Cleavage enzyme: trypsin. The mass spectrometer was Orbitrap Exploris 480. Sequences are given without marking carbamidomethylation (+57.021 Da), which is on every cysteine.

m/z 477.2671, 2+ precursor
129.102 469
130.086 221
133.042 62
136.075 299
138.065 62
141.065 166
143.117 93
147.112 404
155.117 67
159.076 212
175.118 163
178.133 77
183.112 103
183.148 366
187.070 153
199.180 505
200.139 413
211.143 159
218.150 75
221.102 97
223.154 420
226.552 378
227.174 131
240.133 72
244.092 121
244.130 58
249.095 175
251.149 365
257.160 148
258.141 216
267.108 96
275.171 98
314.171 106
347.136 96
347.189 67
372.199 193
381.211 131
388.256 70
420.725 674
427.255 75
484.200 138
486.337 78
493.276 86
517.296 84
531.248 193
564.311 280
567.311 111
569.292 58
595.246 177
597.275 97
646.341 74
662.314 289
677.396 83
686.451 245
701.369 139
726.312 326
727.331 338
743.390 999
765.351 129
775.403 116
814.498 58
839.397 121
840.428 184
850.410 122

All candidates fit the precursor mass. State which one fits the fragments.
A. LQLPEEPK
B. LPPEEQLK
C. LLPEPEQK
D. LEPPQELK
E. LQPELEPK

LPPEEQLK (B). A count of matched b and y ions gives 2 for A, 8 for B, 4 for C, 3 for D and 2 for E.

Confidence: 90%
Close rivals: LPPEELQK, probability 10%
Matched peaks for the first candidate: 147.112 y1; 388.256 y3; 517.296 y4; 646.341 y5; 743.390 y6; 372.199 y6^2+; 420.725 y7^2+; 211.143 b2; 129.102 y1-H2O; 130.086 y1-NH3; 183.148 a2; 484.200 PEEQ internal
Looks chimeric with: HLLEAIQK, charge 2, m/z 476.28; its peaks: 251.149 b2; 275.171 y2; 493.276 b4; 564.311 b5; 677.396 b6; 814.498 y7